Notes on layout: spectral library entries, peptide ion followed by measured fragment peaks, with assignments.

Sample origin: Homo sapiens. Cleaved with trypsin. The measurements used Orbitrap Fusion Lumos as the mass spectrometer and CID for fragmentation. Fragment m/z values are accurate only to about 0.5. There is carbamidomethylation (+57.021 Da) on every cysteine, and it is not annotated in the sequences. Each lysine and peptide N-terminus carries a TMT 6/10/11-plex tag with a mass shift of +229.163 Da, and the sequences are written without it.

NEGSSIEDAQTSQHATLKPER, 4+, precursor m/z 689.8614
672.26 [100.00] b(11)-18^2
906.38 [10.75] y(14)^2
749.50 [10.71]
813.35 [9.36] y(12)^2
786.43 [8.32] b(18)^3
848.80 [7.42]
970.80 [7.42]
704.35 [6.26] b(5)
817.47 [5.40] b(6)
681.45 [4.75] b(11)^2
748.86 [4.74]
566.31 [4.68]
522.46 [3.94]
647.49 [3.54]
678.46 [3.47]
804.27 [3.39]
590.98 [3.33]
401.08 [3.23] y(3)
604.59 [3.11]
537.65 [2.93]
699.00 [2.89]
738.45 [2.84]
589.56 [2.80]
961.76 [2.76]
654.23 [2.69]
705.42 [2.68] b(5) M+1
668.37 [2.60]
861.69 [2.55]
655.12 [2.55]
897.70 [2.41]
805.11 [2.33]
575.48 [2.29]
698.39 [2.26] y(10)^2
530.36 [2.21] b(3)
400.13 [2.13]
669.04 [2.10]
486.93 [2.07]
711.88 [2.02]
1061.50 [1.97] b(8)
618.28 [1.96]
How sure: 0.99

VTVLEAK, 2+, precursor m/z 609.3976
889.57 [100.00] y(6)
689.47 [61.52] y(4)
447.35 [53.52] y(2)
771.57 [49.83] b(5)
588.05 [44.90]
529.39 [41.06] b(3)
329.23 [39.16] b(1)
576.40 [38.23] y(3)
230.17 [37.92]
642.45 [34.13] b(4)
1060.72 [31.10]
600.42 [29.74] precursor-18^2
1059.68 [28.52]
430.26 [27.17] b(2)
788.58 [26.10] y(5)
1062.74 [25.46]
376.33 [22.55] y(1)
1063.73 [21.02]
988.68 [20.89]
587.42 [20.19]
301.24 [19.47] a(1)
842.52 [15.93] b(6)
490.37 [15.70]
377.29 [12.25]
1061.74 [11.50]
511.39 [8.42] b(3)-18
485.32 [8.15]
501.43 [8.07] a(3)
386.35 [6.13]
547.40 [5.98]
573.35 [5.36]
860.56 [5.27]
597.55 [5.10]
591.40 [4.82]
530.56 [4.73] b(3) M+1
558.52 [4.66] y(3)-18
582.33 [4.12]
531.69 [3.91]
743.49 [3.85] a(5)
690.35 [3.76] y(4) M+1
How sure: 0.99

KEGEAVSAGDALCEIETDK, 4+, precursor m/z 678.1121
938.70 [100.00] b(14)^2
663.78 [96.34]
794.18 [73.14] b(12)^2
740.58 [69.87] y(11)^2
491.44 [53.12] y(2)
592.39 [52.39] y(3)
706.88 [48.49]
669.34 [44.65]
721.44 [43.41] y(4)
529.77 [37.40]
376.27 [35.86] y(1)
737.50 [34.69] b(11)^2
626.17 [32.28]
595.74 [30.35]
703.44 [29.61]
874.08 [28.03] b(13)^2
995.25 [23.45] b(15)^2
536.89 [18.71] b(6)^2
667.17 [18.12]
583.07 [16.43]
552.63 [14.33]
701.71 [14.06]
666.22 [12.84]
778.83 [12.32]
734.56 [12.15]
644.66 [12.01] b(9)^2
654.43 [11.51] y(9)^2
593.37 [11.51] y(3) M+1
553.34 [10.64]
662.19 [10.04]
772.80 [9.89]
656.58 [9.80]
408.86 [9.19]
473.37 [9.18] y(2)-18
660.43 [9.11]
828.70 [8.36]
492.41 [8.28] y(2) M+1
722.51 [8.11] y(4) M+1
816.60 [7.90] y(5)-18
661.34 [7.74]
How sure: 0.99